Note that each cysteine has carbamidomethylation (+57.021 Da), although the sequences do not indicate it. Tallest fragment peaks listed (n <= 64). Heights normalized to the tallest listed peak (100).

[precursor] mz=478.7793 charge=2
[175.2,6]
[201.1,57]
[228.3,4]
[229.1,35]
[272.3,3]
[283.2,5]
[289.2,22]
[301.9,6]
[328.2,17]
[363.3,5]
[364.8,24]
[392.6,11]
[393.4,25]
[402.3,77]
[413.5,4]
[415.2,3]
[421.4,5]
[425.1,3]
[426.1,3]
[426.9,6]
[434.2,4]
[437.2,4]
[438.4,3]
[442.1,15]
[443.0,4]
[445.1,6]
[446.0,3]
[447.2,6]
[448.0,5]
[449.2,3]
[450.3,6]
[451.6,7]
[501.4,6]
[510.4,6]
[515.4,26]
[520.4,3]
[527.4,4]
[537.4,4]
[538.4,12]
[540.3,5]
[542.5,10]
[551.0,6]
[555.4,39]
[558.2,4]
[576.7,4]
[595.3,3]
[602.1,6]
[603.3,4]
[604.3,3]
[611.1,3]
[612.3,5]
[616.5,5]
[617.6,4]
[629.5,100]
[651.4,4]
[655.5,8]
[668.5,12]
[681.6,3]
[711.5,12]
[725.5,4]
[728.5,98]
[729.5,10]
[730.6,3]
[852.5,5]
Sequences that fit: {"(fo)-SIVNLINR": "55%", "S(fo)IVNLINR": "35%"}
Too few site-determining ions to place the modification firmly.
Precursor neutral mass: 955.544 Da
Ion assignments (first sequence):
175.2 y1
201.1 a2
229.1 b2
272.3 y2-NH3
289.2 y2
328.2 b3
364.8 y6 2+
402.3 y3
442.1 b4
443.0 b4 13C
515.4 y4
527.4 a5
537.4 b5-H2O
538.4 b5-NH3
555.4 b5
629.5 y5
651.4 b6-NH3
668.5 b6
711.5 y6-NH3
728.5 y6
729.5 y6 13C

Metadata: Proteins were cut into peptides with trypsin. The fragment scans are low resolution (about ±0.5 m/z).